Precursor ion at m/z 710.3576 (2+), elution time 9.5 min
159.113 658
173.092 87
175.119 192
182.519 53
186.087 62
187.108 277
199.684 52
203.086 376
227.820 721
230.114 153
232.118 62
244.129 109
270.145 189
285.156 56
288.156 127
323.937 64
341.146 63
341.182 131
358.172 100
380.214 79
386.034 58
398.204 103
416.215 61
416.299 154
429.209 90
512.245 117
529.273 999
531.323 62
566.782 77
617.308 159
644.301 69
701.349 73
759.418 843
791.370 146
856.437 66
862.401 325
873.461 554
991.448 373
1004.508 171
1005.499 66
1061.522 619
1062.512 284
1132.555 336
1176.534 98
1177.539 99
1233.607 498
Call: SVTAGMNPMDLKR - 99%
Modifications: none
Calculated monoisotopic mass: 1418.7010 Da
Precursor error: -0.3 ppm
Matched intensity: 56%
Bonds covered: 9 of 12
Residues the ladder does not order: S1-V2, P8-M9, L11-K12
Peaks accounted for: a2 159.113, int. TA 173.092, y1 175.119, b2 187.108, int. TAG 230.114, b3-H2O 270.145, b3 288.156, b4-H2O 341.182, y6²⁺ 380.214, b5-H2O 398.204, b5 416.215, y3 416.299, y4 531.323, y10²⁺ 566.782, y11²⁺ 617.308, p-H2O²⁺ 701.349, y6 759.418, y7-NH3 856.437, y7 873.461, y8 1004.508, y9 1061.522, y10 1132.555, y11 1233.607

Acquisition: Proteolysis: trypsin. For these measurements the instrument was Orbitrap Exploris 240.